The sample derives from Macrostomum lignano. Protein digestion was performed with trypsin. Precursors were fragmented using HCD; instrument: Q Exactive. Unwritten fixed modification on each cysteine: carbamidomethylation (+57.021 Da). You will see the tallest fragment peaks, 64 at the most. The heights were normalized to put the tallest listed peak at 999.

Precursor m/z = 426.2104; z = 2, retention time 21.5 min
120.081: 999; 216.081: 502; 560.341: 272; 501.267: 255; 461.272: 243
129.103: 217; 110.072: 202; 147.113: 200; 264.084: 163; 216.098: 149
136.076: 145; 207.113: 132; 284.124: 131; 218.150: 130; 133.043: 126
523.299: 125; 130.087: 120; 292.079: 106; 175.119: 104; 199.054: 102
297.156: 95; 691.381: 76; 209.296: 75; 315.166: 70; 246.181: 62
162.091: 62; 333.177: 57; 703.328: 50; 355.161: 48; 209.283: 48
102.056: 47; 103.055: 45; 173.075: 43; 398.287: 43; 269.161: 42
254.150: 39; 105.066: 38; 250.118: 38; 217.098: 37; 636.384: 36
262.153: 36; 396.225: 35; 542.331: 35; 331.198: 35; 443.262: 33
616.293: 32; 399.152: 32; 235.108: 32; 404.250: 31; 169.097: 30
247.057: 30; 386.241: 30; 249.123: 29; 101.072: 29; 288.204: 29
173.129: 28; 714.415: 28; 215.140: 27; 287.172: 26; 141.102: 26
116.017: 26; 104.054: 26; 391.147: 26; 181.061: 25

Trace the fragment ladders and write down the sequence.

For the precursor at m/z 426.2104 in charge state 2+, the neutral mass is 850.406 Da.

Reading the y ions from the C-terminus, with water plus a proton (19.018) as the start:
y1 147.113: +128.095 = K
y2 246.181: +99.068 = V
y4 404.250: +158.069 = a gap (could be A + S, or G + T, in either order)
y5 461.272: +57.022 = G
y6 560.341: +99.069 = V
y7 691.381: +131.040 = M
Remaining mass between the last y ion and MH+: 160.03 = C(+57.02)

The b ions, taken from the N-terminus, build up from a proton (1.007):
b2 292.079: +291.072 = a gap (could be C(+57.02) + M, in either order)
b3 391.147: +99.068 = V

Partial sequence: CMVG[gap 158.069]VK.

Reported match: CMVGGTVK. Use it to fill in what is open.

158.069 = GT (calculated 158.069)
Calculated mass 850.404 Da; observed 850.406 Da.

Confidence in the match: very strong
Peak labels: 104.054 = imm(M), 129.103 = y1-H2O, 130.087 = y1-NH3, 133.043 = a1, 147.113 = y1, 216.098 = int(GGT), 246.181 = y2, 264.084 = a2, 292.079 = b2, 315.166 = int(VGGT), 386.241 = y4-H2O, 391.147 = b3, 404.250 = y4, 443.262 = y5-H2O, 461.272 = y5, 542.331 = y6-H2O, 560.341 = y6, 691.381 = y7